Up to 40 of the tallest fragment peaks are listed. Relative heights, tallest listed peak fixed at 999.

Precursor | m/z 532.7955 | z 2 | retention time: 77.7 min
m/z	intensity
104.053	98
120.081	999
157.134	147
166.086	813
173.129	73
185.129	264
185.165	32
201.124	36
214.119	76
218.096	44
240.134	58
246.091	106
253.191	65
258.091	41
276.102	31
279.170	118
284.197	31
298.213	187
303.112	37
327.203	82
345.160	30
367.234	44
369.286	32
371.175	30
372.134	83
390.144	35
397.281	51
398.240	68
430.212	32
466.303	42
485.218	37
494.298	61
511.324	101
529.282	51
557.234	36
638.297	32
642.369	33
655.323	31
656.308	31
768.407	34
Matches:
1. IAIVNMGSLF [0.99]
Formula: C49H81N11O13S | Monoisotopic mass: 1063.5736 Da | Precursor error: +2.7 ppm | Residues the ladder does not order: I1-A2, G7-S8
What each peak is:
104.053	98	Imm-M
120.081	999	Imm-F
157.134	147	a2
166.086	813	y1
173.129	73	int. SL-CO
185.129	264	b2
185.165	32	?
201.124	36	int. SL
214.119	76	int. VN
218.096	44	int. NM-CO
240.134	58	?
246.091	106	int. NM
253.191	65	?
258.091	41	int. MGS-H2O
276.102	31	int. MGS
279.170	118	y2
284.197	31	int. AIV
298.213	187	b3
303.112	37	int. NMG
327.203	82	int. IVN
345.160	30	int. VNM
367.234	44	?
369.286	32	a4
371.175	30	?
372.134	83	?
390.144	35	int. NMGS
397.281	51	b4
398.240	68	int. AIVN
430.212	32	?
466.303	42	?
485.218	37	?
494.298	61	b5-NH3
511.324	101	b5
529.282	51	?
557.234	36	?
638.297	32	?
642.369	33	b6
655.323	31	?
656.308	31	?
768.407	34	b8-H2O

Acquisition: The sample was digested using trypsin. Fragmentation by HCD.